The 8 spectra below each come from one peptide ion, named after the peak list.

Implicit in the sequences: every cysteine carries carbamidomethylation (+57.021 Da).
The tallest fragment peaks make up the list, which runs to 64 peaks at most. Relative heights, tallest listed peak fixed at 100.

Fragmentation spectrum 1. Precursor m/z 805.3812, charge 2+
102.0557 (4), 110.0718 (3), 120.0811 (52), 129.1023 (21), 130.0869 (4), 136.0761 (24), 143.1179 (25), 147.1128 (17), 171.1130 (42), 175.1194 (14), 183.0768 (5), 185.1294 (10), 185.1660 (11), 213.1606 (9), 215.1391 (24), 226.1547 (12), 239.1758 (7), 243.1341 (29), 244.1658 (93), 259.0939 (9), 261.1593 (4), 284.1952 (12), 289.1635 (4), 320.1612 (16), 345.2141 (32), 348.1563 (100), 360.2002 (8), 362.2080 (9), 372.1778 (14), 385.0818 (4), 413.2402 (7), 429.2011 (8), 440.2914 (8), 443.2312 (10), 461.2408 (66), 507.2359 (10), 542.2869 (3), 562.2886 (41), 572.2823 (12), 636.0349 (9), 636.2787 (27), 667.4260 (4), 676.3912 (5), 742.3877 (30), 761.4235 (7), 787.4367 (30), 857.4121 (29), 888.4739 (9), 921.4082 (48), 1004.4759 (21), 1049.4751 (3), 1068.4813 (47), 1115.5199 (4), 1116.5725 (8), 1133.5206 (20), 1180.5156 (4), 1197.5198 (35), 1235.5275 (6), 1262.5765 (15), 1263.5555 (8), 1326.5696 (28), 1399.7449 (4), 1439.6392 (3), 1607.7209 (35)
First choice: VAIEEFDGIEM[Oxidation]ANR
P(correct): 99%
Species: Trypanosoma brucei | Neutral mass: 1608.748 Da
Peaks accounted for: {"102.0557": "imm(E)", "120.0811": "imm(F)", "143.1179": "a2", "171.1130": "b2", "175.1194": "y1", "284.1952": "b3", "289.1635": "y2", "360.2002": "y3", "372.1778": "int(IEE)", "413.2402": "b4", "507.2359": "y4", "542.2869": "b5", "572.2823": "y5-CH4SO", "636.2787": "y5", "742.3877": "y7-CH4SO", "857.4121": "y8-CH4SO", "921.4082": "y8", "1004.4759": "y9-CH4SO", "1068.4813": "y9", "1133.5206": "y10-CH4SO", "1197.5198": "y10", "1326.5696": "y11", "1439.6392": "y12"}

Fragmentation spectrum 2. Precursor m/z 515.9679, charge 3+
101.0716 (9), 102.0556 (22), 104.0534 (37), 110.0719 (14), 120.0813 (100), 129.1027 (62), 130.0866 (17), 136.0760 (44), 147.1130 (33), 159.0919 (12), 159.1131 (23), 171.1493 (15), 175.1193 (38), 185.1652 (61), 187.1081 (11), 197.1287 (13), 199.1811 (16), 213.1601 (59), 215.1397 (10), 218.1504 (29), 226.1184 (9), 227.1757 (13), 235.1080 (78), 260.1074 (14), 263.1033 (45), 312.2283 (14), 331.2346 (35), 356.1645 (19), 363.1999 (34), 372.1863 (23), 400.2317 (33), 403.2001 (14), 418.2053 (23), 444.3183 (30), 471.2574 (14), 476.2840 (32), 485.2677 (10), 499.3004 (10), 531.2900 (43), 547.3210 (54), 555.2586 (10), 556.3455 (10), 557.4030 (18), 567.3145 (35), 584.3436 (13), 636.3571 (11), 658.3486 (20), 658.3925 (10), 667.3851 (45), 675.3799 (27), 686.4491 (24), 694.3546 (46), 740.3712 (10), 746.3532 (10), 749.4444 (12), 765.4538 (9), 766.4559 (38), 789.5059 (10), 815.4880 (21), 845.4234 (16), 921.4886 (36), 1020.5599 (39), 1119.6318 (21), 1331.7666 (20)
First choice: VNKEIFEEIILAK
P(correct): 99%
Species: Trypanosoma brucei | Neutral mass: 1544.882 Da
Peaks accounted for: {"102.0556": "imm(E)", "120.0813": "imm(F)", "129.1027": "y1-H2O", "130.0866": "y1-NH3", "147.1130": "y1", "218.1504": "y2", "331.2346": "y3", "372.1863": "int(NKE)", "444.3183": "y4", "471.2574": "b4", "556.3455": "a5", "557.4030": "y5", "567.3145": "b5-NH3", "584.3436": "b5", "686.4491": "y6", "815.4880": "y7"}

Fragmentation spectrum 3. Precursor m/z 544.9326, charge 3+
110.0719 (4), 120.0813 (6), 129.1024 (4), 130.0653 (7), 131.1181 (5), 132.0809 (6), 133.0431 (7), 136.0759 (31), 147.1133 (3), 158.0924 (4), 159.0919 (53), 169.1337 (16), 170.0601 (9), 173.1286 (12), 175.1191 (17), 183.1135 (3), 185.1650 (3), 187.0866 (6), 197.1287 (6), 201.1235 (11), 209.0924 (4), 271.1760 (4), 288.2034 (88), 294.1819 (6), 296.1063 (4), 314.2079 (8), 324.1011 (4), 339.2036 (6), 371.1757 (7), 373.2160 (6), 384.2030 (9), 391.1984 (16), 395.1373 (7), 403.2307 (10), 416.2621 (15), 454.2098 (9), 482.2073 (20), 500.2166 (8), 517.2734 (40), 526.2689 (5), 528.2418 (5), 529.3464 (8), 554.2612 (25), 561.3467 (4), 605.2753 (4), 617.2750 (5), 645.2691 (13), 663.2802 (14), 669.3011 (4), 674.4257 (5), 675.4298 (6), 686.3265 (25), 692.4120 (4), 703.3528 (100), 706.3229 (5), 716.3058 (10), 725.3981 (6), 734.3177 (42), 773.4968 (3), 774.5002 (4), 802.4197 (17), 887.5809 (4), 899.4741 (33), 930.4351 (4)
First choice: EPLCYAPVWNDLR
P(correct): 99%
Species: Trypanosoma brucei | Neutral mass: 1631.776 Da
Peaks accounted for: {"133.0431": "imm(C(cam))", "136.0759": "imm(Y)", "158.0924": "y1-NH3", "159.0919": "imm(W)", "169.1337": "int(PV-CO)", "175.1191": "y1", "197.1287": "int(PV)", "209.0924": "b2-H2O", "271.1760": "y2-NH3", "288.2034": "y2", "296.1063": "int(CY-CO)", "324.1011": "int(CY)", "371.1757": "int(PLC)", "395.1373": "int(CYA)", "403.2307": "y3", "482.2073": "b4-H2O", "500.2166": "b4", "517.2734": "y4", "605.2753": "int(PLCYA)", "645.2691": "b5-H2O", "663.2802": "b5", "686.3265": "y5-NH3", "703.3528": "y5", "706.3229": "a6", "716.3058": "b6-H2O", "734.3177": "b6", "802.4197": "y6", "899.4741": "y7", "930.4351": "b8"}

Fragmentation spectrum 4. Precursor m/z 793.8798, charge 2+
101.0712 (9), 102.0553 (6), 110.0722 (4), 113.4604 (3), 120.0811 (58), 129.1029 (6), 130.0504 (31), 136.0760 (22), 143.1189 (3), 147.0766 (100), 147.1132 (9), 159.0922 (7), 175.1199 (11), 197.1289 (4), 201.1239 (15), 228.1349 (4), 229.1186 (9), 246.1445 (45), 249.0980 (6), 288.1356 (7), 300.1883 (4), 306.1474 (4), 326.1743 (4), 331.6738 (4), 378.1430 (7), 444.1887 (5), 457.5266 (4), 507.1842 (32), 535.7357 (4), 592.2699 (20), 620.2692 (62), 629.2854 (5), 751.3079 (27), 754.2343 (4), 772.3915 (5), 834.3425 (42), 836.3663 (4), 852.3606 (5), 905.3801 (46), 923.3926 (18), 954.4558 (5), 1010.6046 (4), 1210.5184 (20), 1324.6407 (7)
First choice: [Gln->pyro-Glu]-QHEEIMTAFASLVQ
P(correct): 99%
Species: Trypanosoma brucei | Neutral mass: 1585.745 Da
Peaks accounted for: {"101.0712": "imm(Q)", "102.0553": "imm(E)", "110.0722": "imm(H)", "120.0811": "imm(F)", "130.0504": "y1-NH3", "147.0766": "y1", "201.1239": "int(SL)", "228.1349": "y2-H2O", "229.1186": "y2-NH3", "246.1445": "y2", "249.0980": "b2", "288.1356": "int(FAS-H2O)", "306.1474": "int(FAS)", "378.1430": "b3", "507.1842": "b4", "535.7357": "b9++", "592.2699": "a5", "620.2692": "b5", "751.3079": "b6", "834.3425": "b7-H2O", "852.3606": "b7", "905.3801": "b8-H2O", "923.3926": "b8", "1210.5184": "b11-H2O"}

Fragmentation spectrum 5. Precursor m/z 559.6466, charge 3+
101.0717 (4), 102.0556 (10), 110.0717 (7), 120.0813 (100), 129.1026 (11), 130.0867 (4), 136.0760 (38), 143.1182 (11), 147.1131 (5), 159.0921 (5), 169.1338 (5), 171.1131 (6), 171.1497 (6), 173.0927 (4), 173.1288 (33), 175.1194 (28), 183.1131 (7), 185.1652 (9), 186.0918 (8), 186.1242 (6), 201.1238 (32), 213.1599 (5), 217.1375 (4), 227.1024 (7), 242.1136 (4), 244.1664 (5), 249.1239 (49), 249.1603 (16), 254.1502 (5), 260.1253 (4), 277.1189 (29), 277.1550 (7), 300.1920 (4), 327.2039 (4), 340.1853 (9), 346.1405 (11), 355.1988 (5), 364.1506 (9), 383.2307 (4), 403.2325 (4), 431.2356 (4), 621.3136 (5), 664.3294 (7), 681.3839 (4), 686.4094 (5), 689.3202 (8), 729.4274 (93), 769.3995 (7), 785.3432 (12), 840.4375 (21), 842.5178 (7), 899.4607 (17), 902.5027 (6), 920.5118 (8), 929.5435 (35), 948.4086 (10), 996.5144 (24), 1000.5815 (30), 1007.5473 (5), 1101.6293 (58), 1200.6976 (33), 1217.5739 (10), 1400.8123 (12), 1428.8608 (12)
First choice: FESIVTASLPTKLDR
P(correct): 99%
Species: Trypanosoma brucei | Neutral mass: 1675.918 Da
Peaks accounted for: {"102.0556": "imm(E)", "120.0813": "imm(F)", "173.0927": "int(TA)", "173.1288": "int(SI-CO)", "175.1194": "y1", "183.1131": "int(SI-H2O)", "185.1652": "int(IV-CO)", "201.1238": "int(SI)", "213.1599": "int(IV)", "242.1136": "int(TAS-H2O)", "249.1239": "a2", "260.1253": "int(TAS)", "277.1189": "b2", "300.1920": "int(SIV)", "327.2039": "int(PTK)", "346.1405": "b3-H2O", "364.1506": "b3", "403.2325": "y3", "729.4274": "y6", "842.5178": "y7", "929.5435": "y8", "1000.5815": "y9", "1101.6293": "y10", "1200.6976": "y11", "1400.8123": "y13"}

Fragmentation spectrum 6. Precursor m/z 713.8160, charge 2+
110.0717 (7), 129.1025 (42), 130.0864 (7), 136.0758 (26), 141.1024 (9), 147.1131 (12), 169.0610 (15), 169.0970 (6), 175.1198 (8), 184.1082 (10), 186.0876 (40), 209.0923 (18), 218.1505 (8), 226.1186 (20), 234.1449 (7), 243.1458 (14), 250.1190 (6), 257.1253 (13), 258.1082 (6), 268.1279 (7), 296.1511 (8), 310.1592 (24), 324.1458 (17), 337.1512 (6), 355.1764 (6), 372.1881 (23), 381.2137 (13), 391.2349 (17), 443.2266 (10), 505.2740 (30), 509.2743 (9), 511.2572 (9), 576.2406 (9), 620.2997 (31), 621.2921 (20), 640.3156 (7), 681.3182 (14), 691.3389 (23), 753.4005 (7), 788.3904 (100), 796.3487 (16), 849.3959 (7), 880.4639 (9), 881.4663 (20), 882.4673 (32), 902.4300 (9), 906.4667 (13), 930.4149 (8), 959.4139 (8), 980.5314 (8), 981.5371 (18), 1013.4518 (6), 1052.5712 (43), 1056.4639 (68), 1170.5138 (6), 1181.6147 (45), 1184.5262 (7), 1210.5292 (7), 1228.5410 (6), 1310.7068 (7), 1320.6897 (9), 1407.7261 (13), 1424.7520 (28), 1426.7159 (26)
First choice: GQANPYDGDFQSK
P(correct): 98%
Species: Trypanosoma brucei | Neutral mass: 1425.617 Da
Peaks accounted for: {"129.1025": "y1-H2O", "130.0864": "y1-NH3", "136.0758": "imm(Y)", "147.1131": "y1", "169.0610": "b2-NH3", "186.0876": "b2", "234.1449": "y2", "257.1253": "b3", "509.2743": "y4", "681.3182": "y6", "796.3487": "y7", "959.4139": "y8", "1056.4639": "y9", "1170.5138": "y10"}

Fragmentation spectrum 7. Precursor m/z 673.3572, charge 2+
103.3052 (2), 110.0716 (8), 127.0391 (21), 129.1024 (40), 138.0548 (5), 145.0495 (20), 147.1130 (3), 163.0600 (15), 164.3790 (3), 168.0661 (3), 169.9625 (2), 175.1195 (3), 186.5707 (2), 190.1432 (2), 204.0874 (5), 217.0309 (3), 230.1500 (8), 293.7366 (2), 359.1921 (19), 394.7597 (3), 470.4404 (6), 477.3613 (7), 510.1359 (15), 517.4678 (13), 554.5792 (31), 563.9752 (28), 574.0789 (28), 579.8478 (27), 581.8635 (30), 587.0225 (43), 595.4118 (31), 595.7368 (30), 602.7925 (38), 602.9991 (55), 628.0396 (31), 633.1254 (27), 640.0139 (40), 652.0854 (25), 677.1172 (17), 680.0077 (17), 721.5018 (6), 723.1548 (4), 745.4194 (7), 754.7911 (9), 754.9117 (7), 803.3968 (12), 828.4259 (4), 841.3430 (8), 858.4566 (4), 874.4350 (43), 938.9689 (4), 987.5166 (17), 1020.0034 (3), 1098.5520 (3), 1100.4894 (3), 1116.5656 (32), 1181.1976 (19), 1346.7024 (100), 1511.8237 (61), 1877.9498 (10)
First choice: TKEIAETAGAQAR
P(correct): 90%
Species: Trypanosoma brucei | Neutral mass: 1344.700 Da
Peaks accounted for: {"175.1195": "y1", "230.1500": "b2", "359.1921": "b3", "803.3968": "y8", "874.4350": "y9", "987.5166": "y10", "1098.5520": "y11-H2O", "1116.5656": "y11"}

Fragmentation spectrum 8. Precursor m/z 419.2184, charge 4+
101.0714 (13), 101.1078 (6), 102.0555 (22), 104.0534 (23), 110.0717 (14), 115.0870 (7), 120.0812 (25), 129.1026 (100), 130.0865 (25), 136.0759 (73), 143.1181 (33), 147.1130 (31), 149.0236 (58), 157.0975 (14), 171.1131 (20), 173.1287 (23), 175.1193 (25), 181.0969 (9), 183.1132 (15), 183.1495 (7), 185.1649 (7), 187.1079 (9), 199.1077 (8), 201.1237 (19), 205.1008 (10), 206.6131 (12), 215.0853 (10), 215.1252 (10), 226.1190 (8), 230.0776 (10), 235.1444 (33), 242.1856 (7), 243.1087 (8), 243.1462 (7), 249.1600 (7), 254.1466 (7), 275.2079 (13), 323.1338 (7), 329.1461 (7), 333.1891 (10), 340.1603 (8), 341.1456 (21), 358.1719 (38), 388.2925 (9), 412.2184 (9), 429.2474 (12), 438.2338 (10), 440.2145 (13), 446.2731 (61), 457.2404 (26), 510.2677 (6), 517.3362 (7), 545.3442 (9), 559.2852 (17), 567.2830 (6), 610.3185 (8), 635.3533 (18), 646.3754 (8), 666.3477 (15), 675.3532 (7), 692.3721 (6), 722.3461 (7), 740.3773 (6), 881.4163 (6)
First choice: KNDVPTMNQEELKK
P(correct): 99%
Species: Trypanosoma brucei | Neutral mass: 1672.844 Da
Peaks accounted for: {"101.0714": "imm(Q)", "101.1078": "a1", "102.0555": "imm(E)", "104.0534": "imm(M)", "129.1026": "y1-H2O", "130.0865": "y1-NH3", "147.1130": "y1", "226.1190": "b2-NH3", "243.1462": "b2", "275.2079": "y2", "329.1461": "int(NDV)", "340.1603": "b3-H2O", "341.1456": "b3-NH3", "358.1719": "b3", "388.2925": "y3", "429.2474": "a4", "440.2145": "b4-NH3", "457.2404": "b4", "510.2677": "y8++", "517.3362": "y4", "646.3754": "y5"}

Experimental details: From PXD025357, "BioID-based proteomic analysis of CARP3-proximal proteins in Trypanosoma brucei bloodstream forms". Material from Trypanosoma brucei was analysed. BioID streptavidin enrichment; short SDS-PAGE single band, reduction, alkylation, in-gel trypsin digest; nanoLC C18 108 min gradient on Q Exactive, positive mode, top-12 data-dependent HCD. Proteins were cut into peptides with trypsin. Instrument for these spectra: Q Exactive. Fragments with a clear isotope pattern were recalculated as singly charged ions.